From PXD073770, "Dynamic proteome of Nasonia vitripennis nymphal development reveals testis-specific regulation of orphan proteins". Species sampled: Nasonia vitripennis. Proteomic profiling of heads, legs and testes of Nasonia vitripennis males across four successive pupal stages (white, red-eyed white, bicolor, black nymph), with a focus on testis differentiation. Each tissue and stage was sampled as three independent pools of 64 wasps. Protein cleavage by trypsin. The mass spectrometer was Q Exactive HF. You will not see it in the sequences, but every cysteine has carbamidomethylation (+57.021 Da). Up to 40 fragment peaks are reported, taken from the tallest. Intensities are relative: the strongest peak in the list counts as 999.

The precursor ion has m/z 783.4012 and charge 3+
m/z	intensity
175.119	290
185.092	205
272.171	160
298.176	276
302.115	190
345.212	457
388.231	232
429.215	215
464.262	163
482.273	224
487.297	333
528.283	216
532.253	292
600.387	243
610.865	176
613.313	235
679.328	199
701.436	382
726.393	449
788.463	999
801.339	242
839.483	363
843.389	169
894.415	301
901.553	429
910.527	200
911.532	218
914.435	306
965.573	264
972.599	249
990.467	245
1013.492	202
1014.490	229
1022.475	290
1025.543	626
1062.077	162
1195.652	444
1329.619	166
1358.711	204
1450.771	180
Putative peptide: SPIMVNSNFYGIDAILMHPTK - almost certain
Modifications: none
Chemical formula: C106H166N26O30S2
Calculated monoisotopic mass: 2347.1705 Da
Precursor mass error: +4.8 ppm
Matched intensity: 43%
Cleavages seen: 14 of 20
Protein match: carnitine O-palmitoyltransferase (100121693, A0A7M7TAB8)
Neutral mass: 2347.182 Da
Order not shown by the fragments: S1-P2, N6-N8, G11-I12, P19-K21
Peak labels:
345.212	y3
482.273	y4
613.313	y5
726.393	y6
839.483	y7
910.527	y8
1025.543	y9
1195.652	y11
1358.711	y12
185.092	b2
298.176	b3
429.215	b4
528.283	b5
843.389	b8
990.467	b9
464.262	y4-H2O
911.532	y8 iso1